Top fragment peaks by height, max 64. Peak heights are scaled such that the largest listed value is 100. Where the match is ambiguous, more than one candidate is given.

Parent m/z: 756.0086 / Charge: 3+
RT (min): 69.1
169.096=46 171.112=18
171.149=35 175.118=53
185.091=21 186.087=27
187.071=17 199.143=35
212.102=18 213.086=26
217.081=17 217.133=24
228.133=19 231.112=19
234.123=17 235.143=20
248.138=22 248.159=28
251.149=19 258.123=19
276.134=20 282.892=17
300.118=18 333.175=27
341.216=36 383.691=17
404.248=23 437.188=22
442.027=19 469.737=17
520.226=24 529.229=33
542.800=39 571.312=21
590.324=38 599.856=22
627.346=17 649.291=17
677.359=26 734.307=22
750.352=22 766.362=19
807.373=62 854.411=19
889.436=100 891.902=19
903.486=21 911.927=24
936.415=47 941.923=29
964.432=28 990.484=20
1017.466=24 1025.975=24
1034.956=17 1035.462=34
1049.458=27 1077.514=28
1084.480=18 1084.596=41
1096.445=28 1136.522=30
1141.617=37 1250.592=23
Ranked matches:
  PKHEFEVAMTC(cam)EGC(cam)SGAVTR, 90%
Modifications: carbamidomethylation on C11 and carbamidomethylation on C14; Formula: C93H148N28O32S3; Precursor error: +2.8 ppm; Bond coverage: 7 of 19; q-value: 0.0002; Order not fixed by the main ion series: P1-A8, M9-T10, S15-T19
Peak assignments:
175.12 → y(1)
469.74 → b(8)²⁺
590.32 → y(6)
750.35 → y(7)
807.37 → y(8)
936.42 → y(9)
1096.45 → y(10)
Probable co-eluting peptide: PASGRPM(ox)C(cam)PSMSTPDSWGVTK (3+, m/z 755.67): b(2) 169.10, y(2) 248.16, y(4) 404.25, y(6) 677.36, y(8) 889.44, y(9) 990.48, y(10) 1077.51

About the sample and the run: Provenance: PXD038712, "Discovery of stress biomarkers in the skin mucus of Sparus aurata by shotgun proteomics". Organism: Sparus aurata. Sample conditions: material: skin mucus; treatment: hypoxia. Proteolysis: trypsin. The instrument in this experiment was Q Exactive.